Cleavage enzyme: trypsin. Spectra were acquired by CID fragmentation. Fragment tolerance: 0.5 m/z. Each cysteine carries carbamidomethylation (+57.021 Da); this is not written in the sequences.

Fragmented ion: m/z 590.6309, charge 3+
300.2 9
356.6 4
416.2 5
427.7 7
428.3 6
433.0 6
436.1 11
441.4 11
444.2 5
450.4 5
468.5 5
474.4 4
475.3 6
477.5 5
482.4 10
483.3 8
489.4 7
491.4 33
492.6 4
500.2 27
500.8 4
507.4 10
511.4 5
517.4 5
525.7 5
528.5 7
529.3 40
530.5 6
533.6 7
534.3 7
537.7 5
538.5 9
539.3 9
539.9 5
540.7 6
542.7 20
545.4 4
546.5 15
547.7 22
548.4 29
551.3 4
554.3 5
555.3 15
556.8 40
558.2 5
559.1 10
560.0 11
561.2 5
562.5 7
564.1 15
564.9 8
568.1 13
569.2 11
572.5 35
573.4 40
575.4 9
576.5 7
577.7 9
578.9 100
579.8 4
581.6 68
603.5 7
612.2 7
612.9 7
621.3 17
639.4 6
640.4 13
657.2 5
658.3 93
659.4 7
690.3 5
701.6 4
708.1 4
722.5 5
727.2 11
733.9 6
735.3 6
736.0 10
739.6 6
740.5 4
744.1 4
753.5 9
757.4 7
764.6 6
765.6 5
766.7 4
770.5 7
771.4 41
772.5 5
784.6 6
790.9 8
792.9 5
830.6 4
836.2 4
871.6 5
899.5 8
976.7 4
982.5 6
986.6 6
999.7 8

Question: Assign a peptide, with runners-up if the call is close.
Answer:
1. QK(+8)LDTYNQLETQDR(+10)	0.99

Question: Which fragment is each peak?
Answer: y_2 at 300.2, y_3 at 428.3, y_4 at 529.3, y_5 at 658.3, y_6 at 771.4, y_7 at 899.5, y_8 2+ at 507.4, b_6 at 757.4, b_7 2+ at 436.1, b_8 at 999.7, b_8 2+ at 500.2, b_9 2+ at 556.8, b_10 2+ at 621.3, b_12 2+ at 736.0, y_5-H2O at 640.4, y_7-H2O 2+ at 441.4, b_8-H2O 2+ at 491.4, y_12 2+ or y_6-H2O at 753.5, y_5 isotope at 659.4, y_6 isotope at 772.5

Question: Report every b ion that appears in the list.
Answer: b6, b7, b8, b9, b10 and b12.

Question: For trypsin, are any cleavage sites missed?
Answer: None present.

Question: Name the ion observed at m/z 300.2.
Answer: m/z 300.2 represents y_2, namely the last 2 residues (DR), charge 1+.

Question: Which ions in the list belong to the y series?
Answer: y2, y3, y4, y5, y6, y7 and y8.